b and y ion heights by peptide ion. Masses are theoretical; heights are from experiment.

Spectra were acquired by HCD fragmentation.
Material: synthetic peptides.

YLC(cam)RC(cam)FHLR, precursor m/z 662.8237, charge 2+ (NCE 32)
175.119  999 (y1)
277.155  110 (b2)
288.203  180 (y2)
425.262  140 (y3)
437.185  40 (b3)
444.735  90 (y6++)
519.226  390 (b7++)
524.750  80 (y7++)
572.330  140 (y4)
575.768  150 (b8++)
581.292  60 (y8++)
593.286  80 (b4)
732.361  260 (y5)
753.317  70 (b5)
900.385  170 (b6)
1037.444  270 (b7)
1150.528  220 (b8)

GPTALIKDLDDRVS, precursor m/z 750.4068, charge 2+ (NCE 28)
256.129  250 (b3)
327.166  375 (b4)
361.219  250 (y3)
440.250  624 (b5)
474.243  125 (y8++)
476.246  874 (y4)
553.334  375 (b6)
622.846  125 (y11++)
648.351  375 (b12++)
697.886  375 (b13++)
704.357  250 (y6)
721.896  125 (y13++)
796.456  125 (b8)
819.384  749 (y7)
947.479  999 (y8)
1024.567  375 (b10)
1060.563  874 (y9)
1173.647  375 (y10)

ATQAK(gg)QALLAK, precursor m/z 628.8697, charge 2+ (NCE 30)
147.113  330 (y1)
173.092  170 (b2)
218.150  569 (y2)
301.151  170 (b3)
331.234  410 (y3)
372.188  160 (b4)
444.318  180 (y4)
463.756  30 (b8++)
478.798  90 (y8++)
515.355  230 (y5)
542.827  210 (y9++)
593.351  260 (y10++)
614.326  90 (b5)
643.414  410 (y6)
742.384  30 (b6)
813.421  80 (b7)
885.552  539 (y7)
926.505  110 (b8)
956.589  999 (y8)
1039.589  140 (b9)
1084.647  250 (y9)
1110.627  80 (b10)

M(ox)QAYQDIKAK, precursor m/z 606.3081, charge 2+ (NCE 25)
147.113  120 (y1)
218.150  330 (y2)
276.101  759 (b2)
346.245  260 (y3)
347.138  599 (b3)
459.329  310 (y4)
468.761  40 (y8++)
510.202  160 (b4)
532.790  50 (y9++)
533.255  90 (b9++)
638.260  70 (b5)
702.414  330 (y6)
753.287  210 (b6)
865.478  699 (y7)
936.515  999 (y8)
994.466  50 (b8)
1064.573  70 (y9)
1065.503  110 (b9)

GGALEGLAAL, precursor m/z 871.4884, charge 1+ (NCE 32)
132.102  100 (y1)
186.087  714 (b3)
203.139  300 (y2)
274.176  171 (y3)
299.171  757 (b4)
387.260  57 (y4)
428.214  442 (b5)
444.282  29 (y5)
485.235  999 (b6)
573.324  57 (y6)
598.320  514 (b7)
669.357  528 (b8)
740.394  171 (b9)

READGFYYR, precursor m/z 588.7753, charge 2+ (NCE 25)
175.119  270 (y1)
286.151  30 (b2)
338.182  20 (y2)
357.188  10 (b3)
420.188  20 (b7++)
472.215  989 (b4)
501.246  20 (y3)
529.237  20 (b5)
648.314  50 (y4)
676.305  150 (b6)
705.336  999 (y5)
820.362  40 (y6)
839.368  190 (b7)
891.400  70 (y7)
1002.432  190 (b8)
1020.442  150 (y8)

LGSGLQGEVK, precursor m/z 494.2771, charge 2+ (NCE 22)
147.113  200 (y1)
171.113  566 (b2)
246.181  300 (y2)
258.145  233 (b3)
315.166  100 (b4)
409.224  733 (y8++)
428.250  133 (b5)
432.245  400 (y4)
437.735  166 (y9++)
556.309  100 (b6)
560.304  500 (y5)
673.388  166 (y6)
730.409  400 (y7)
742.373  100 (b8)
817.441  799 (y8)
841.441  100 (b9)
874.463  999 (y9)

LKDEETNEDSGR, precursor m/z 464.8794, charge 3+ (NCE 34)
175.119  210 (y1)
232.140  230 (y2)
242.186  100 (b2)
319.172  999 (y3)
357.213  70 (b3)
434.199  659 (y4)
486.256  40 (b4)
563.242  380 (y5)
615.298  80 (b5)
640.273  20 (y11++)
677.285  180 (y6)
716.346  60 (b6)
778.333  20 (y7)
830.389  20 (b7)